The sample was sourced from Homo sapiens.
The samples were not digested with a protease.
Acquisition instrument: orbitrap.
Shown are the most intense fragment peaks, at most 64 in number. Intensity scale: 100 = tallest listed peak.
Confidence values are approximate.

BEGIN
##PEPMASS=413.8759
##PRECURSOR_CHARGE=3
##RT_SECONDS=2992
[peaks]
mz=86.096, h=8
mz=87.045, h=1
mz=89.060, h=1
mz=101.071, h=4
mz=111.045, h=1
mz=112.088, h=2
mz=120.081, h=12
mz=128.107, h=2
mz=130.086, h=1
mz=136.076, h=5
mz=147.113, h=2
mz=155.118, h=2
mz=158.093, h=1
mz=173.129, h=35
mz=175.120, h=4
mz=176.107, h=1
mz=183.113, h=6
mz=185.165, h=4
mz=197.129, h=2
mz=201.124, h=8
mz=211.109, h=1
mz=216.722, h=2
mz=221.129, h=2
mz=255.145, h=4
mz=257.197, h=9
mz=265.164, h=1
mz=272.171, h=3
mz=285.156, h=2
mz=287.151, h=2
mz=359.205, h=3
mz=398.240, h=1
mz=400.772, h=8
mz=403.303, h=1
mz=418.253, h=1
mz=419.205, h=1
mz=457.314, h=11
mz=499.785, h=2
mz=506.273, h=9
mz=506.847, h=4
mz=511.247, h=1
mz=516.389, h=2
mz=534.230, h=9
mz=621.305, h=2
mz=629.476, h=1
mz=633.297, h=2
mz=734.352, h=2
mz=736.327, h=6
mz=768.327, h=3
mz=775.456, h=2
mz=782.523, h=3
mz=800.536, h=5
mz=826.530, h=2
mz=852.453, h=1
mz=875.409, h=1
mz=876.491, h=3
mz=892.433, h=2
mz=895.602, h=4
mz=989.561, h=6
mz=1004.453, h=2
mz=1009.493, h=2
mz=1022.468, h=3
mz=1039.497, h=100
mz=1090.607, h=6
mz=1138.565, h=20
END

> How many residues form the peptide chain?
Residue count: 10.

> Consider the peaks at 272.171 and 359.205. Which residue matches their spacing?
The residue matching the gap of 87.034 is serine (S), residue mass 87.032.

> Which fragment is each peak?
* 175.12 = y1 +R
* 272.17 = y2 +P
* 359.21 = y3 +S
* 506.27 = y4 +F
* 621.31 = y5 +D
* 736.33 = y6 +D
* 892.43 = y7 +R
* 1039.50 = y8 +F
* 1138.57 = y9 +V
* 201.12 = b2 +TV
* 734.35 = b6
* 158.09 = y1-NH3
* 255.15 = y2-NH3
* 875.41 = y7-NH3
* 1022.47 = y8-NH3
* 511.25 = y8-H2O++
* 183.11 = b2-H2O
* 173.13 = a2
* 419.21 = internal FRD
* 534.23 = internal FRDD
* 112.09 = R-NH3 immonium
* 120.08 = F immonium

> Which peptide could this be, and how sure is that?
TVFRDDFSPR
P(correct): 99%
Looks chimeric with: EVVLGNIIKKK [z=3] - y1 147.11, y3 403.30, y4 516.39, y5 629.48, y7 800.54